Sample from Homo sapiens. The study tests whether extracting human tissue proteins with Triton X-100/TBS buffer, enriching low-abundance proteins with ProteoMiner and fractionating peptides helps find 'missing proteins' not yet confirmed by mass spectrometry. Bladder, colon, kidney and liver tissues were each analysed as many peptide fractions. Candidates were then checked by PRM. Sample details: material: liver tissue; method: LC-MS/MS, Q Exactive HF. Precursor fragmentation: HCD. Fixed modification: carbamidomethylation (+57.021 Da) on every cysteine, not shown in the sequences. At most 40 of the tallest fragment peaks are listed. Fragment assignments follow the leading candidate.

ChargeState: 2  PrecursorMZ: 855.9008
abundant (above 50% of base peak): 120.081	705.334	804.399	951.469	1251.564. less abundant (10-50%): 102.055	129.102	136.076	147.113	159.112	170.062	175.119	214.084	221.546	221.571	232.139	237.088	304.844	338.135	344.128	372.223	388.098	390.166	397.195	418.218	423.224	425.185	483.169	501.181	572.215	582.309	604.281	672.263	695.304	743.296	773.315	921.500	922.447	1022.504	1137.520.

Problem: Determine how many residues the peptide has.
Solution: Length: 15 residues.

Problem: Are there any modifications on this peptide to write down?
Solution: None.

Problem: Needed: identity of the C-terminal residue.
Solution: R, arginine.

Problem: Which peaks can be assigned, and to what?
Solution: y1 +R 175.119, y2 +G 232.139, y3 +W 418.218, y5 +GE 604.281, y6 +T 705.334, y7 +V 804.399, y8 +F 951.469, y9 +A 1022.504, y10 +D 1137.520, y11 +N 1251.564, b6-NH3 672.263, b7-NH3 743.296, Imm-E 102.055, Imm-F 120.081

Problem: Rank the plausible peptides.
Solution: CLSVNDAFVTGEWGR
Confidence: 0.99